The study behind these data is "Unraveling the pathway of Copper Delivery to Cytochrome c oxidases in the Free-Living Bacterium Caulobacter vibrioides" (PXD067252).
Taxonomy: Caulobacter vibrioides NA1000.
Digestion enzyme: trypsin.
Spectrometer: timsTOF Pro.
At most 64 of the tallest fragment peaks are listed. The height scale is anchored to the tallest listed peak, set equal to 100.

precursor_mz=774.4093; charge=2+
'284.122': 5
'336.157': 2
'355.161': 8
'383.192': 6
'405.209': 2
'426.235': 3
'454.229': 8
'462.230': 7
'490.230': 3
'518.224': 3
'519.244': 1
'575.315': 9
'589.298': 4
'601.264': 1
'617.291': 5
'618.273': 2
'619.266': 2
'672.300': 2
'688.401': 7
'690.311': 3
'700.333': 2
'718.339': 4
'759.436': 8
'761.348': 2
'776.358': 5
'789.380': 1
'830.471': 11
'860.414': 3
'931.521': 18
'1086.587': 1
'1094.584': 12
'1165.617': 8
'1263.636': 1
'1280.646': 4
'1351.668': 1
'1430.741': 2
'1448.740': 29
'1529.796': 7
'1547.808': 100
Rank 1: VPADAYTAAILGTER
Est. probability: 99%
Other contenders: n/a
PTMs: none
Formula: C68H110N18O23
Bond coverage: 11 of 14
Neutral mass: 1546.804 Da
Order not shown by the fragments: P2-A3, T13-R15
Identified fragments:
- 284.12: internal PAD
- 336.16: internal AYT
- 355.16: internal PADA
- 383.19: b4
- 405.21: y3
- 426.24: a5
- 454.23: b5
- 462.23: y4
- 518.22: internal PADAY
- 575.32: y5
- 589.30: a6
- 617.29: b6
- 688.40: y6
- 700.33: b7-18
- 718.34: b7
- 759.44: y7
- 789.38: b8
- 830.47: y8
- 860.41: b9
- 931.52: y9
- 1086.59: b11
- 1094.58: y10
- 1165.62: y11
- 1280.65: y12
- 1430.74: y14-18
- 1448.74: y14
- 1547.81: parent